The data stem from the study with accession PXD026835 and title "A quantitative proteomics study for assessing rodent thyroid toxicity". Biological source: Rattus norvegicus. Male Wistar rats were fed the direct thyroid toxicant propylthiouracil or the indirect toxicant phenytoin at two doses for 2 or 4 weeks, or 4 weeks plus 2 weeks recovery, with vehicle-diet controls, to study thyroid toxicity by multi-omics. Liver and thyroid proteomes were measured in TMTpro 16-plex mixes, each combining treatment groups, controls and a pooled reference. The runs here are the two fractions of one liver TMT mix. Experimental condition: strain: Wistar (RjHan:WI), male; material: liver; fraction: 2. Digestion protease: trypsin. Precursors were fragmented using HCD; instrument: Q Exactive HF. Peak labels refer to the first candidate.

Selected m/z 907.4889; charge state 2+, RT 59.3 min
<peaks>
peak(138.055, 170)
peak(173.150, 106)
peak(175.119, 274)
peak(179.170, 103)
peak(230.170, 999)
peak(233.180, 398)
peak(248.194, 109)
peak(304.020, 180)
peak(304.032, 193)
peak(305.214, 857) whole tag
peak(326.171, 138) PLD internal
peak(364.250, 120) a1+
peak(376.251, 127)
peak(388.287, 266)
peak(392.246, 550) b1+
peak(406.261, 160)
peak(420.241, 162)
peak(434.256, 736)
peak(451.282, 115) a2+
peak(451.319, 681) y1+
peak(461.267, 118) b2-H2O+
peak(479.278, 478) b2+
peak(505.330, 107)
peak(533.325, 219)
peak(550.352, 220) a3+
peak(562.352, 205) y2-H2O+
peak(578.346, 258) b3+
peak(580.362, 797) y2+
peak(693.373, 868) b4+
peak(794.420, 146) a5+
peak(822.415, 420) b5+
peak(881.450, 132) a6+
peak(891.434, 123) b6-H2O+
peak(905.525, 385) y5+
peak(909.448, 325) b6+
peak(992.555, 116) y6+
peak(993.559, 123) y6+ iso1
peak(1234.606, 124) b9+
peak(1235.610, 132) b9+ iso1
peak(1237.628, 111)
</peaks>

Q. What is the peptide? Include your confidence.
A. (tmtpro)-SSVDESPLDEK(tmtpro)
ID confidence: secure, 99%
Not ruled out: n/a